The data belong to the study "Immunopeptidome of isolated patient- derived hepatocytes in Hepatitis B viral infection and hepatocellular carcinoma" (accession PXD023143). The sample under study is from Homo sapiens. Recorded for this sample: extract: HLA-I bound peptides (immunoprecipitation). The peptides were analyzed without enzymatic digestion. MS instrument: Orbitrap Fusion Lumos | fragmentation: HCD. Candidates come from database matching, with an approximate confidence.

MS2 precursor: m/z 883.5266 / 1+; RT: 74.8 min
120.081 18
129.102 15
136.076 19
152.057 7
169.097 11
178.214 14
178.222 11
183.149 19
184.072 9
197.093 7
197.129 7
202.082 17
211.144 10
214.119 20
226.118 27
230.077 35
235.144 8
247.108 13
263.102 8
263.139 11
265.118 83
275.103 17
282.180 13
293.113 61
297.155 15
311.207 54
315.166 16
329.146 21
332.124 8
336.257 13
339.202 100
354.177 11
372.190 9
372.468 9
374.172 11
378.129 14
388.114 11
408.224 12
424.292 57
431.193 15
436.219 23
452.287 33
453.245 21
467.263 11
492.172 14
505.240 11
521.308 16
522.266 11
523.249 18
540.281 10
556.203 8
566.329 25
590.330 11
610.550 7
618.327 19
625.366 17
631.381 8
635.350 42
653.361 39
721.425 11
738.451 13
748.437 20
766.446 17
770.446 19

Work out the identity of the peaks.
770.446 y8, 211.144 b2 +LP, 282.180 b3 +A, 339.202 b4 +G, 452.287 b5 +I, 566.329 b6 +N, 653.361 b7 +S, 766.446 b8 +I, 635.350 b7-H2O, 748.437 b8-H2O, 183.149 a2, 311.207 a4, 424.292 a5, 625.366 a7, 738.451 a8, 226.118 int PAG, 297.155 int INS-H2O, 315.166 int INS, 372.190 int GINS, 453.245 int PAGIN, 540.281 int PAGINS

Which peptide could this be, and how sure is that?
LPAGINSIV [0.99]

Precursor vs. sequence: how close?
A theoretical m/z of 883.5247 puts the error at +2.1 ppm.

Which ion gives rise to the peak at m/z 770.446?
What appears at m/z 770.446 is y8, namely the last 8 residues (PAGINSIV), charge 1+.

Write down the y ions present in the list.
y8.